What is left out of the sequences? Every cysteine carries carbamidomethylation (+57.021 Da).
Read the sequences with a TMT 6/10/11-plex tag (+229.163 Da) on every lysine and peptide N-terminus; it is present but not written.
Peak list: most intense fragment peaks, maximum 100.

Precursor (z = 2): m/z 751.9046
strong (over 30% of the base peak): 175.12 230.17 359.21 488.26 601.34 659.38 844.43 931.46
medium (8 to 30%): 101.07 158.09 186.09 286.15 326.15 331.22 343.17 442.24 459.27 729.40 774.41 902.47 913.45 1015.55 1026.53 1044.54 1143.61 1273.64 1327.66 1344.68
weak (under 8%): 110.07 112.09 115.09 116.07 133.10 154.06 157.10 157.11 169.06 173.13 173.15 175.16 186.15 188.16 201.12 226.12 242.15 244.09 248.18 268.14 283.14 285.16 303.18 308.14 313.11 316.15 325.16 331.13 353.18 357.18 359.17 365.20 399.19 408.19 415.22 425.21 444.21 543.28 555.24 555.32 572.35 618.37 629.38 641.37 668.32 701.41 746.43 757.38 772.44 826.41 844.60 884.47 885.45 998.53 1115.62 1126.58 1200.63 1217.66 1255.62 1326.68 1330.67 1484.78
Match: EEIQDSLVGQR (prob. 99%)
Modified residues: only the fixed ones | Molecular formula: C60[13C]4H108N17[15N]O23 | Monoisotopic mass: 1501.7939 Da | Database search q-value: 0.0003 | Observed mass: 1501.795 Da | Order not shown by the fragments: none
Fragment ions: y6 = 659.38 | b2 = 488.26 | b5 = 844.43 | y1 = 175.12 | whole tag = 230.17 | b6 = 931.46 | b1 = 359.21 | b3 = 601.34 | b7 = 1044.54 | a1 = 331.22 | y9 = 1015.55 | b6-H2O = 913.45 | y8 = 902.47 | y3-NH3 = 343.17 | b4 = 729.40 | internal GQ = 186.09 | b8 = 1143.61 | y1-NH3 = 158.09 | y7 = 774.41 | y4-NH3 = 442.24 | b7-H2O = 1026.53 | imm Q = 101.07 | y2-NH3 = 286.15 | y4 = 459.27 | imm R-NH3 = 112.09 | internal QD = 244.09 | y5 = 572.35 | y2 = 303.18 | b9 = 1200.63 | y6-H2O = 641.37 | b8-NH3 = 1126.58 | y9-NH3 = 998.53 | a4 = 701.41 | y8-NH3 = 885.45 | internal IQDS = 444.21 | internal SL = 201.12 | y1-H2O = 157.11 | internal DSL = 316.15 | y8-H2O = 884.47 | internal IQD = 357.18 | internal VGQ = 285.16 | a8 = 1115.62 | internal IQ = 242.15 | y5-NH3 = 555.32 | internal SL-CO = 173.13 | b5-H2O = 826.41 | y7-NH3 = 757.38 | internal VG = 157.10 | internal DSLV = 415.22

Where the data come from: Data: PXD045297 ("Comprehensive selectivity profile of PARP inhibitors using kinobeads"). The sample was prepared from Homo sapiens. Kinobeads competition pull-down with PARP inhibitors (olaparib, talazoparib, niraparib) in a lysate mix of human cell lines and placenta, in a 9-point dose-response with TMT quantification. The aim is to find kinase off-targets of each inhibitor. The sample: material: lysate mix of HEK293, K-562, HepG2 cells and placenta; method: kinobeads pull-down, TMT labelled. Proteolysis was carried out with trypsin.